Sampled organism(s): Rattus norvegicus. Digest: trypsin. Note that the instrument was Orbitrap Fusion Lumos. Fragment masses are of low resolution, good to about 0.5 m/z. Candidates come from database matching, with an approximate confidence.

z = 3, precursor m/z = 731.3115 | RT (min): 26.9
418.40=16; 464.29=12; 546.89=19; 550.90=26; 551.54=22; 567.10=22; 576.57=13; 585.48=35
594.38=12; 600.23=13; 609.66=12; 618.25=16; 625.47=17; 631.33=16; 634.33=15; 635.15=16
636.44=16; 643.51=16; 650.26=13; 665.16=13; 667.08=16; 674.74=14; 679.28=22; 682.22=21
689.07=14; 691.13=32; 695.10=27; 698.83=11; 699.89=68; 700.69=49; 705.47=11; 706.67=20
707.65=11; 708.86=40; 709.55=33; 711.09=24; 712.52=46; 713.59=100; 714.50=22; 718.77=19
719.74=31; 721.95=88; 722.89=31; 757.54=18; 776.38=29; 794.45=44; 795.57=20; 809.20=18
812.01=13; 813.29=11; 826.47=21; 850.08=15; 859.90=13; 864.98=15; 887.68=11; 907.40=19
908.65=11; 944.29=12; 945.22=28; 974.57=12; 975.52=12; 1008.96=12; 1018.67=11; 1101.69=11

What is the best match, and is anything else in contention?
GRYLEC(+57.02)ASC(+57.02)TSLDQSC(+57.02)ER, probability 99%

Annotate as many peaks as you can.
y3+ (464.29), b11++ (643.51), y5+ (679.28), b12++ (699.89), y17+++ (712.52), b13++ (757.54), y6-H2O+ (776.38), y6+ (794.45), y6+ isotope (795.57), b15++ (864.98), y7+ (907.40), b16++ (945.22)

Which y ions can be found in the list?
y3, y5, y6, y7 and y17.

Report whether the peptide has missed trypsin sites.
Missed cleavages: 1; C-terminal to R2.

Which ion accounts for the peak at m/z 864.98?
The annotation at m/z 864.98 is b15++, which stands for the first 15 residues (GRYLECASCTSLDQS), charge 2+.

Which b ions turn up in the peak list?
b11, b12, b13, b15 and b16.